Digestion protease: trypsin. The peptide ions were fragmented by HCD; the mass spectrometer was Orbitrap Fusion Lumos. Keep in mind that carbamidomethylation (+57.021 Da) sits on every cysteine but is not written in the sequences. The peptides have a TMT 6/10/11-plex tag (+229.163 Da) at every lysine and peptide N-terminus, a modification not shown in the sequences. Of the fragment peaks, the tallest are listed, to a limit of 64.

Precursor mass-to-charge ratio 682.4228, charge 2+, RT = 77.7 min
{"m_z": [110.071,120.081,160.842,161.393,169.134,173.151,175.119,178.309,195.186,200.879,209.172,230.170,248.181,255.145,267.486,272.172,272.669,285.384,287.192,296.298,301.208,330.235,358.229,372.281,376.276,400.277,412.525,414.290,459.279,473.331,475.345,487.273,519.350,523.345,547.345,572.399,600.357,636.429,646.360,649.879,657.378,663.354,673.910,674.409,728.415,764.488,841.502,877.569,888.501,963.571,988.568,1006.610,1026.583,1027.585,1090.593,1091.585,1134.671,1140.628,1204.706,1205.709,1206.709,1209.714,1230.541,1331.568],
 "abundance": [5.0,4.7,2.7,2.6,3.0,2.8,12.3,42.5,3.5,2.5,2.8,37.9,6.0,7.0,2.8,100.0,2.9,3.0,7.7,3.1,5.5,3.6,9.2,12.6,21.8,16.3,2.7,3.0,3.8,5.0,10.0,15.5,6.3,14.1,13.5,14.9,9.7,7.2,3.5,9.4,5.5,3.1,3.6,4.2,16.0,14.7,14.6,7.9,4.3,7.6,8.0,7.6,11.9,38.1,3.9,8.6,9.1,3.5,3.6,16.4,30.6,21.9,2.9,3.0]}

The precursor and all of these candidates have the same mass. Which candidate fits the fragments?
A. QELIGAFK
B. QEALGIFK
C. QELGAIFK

Best fit: C

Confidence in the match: almost certain
Assignments:
ion	m/z
imm. F	120.081
tag ion	230.170
a1	330.235
b1	358.229
y1	376.276
a2	459.279
b2	487.273
y2	523.345
b3	600.357
y3	636.429
b4	657.378
p-NH3(2+)	673.910
p-NH3(2+)+i	674.409
b5	728.415
y5	764.488
b6	841.502
y6	877.569
b7	988.568
y7	1006.610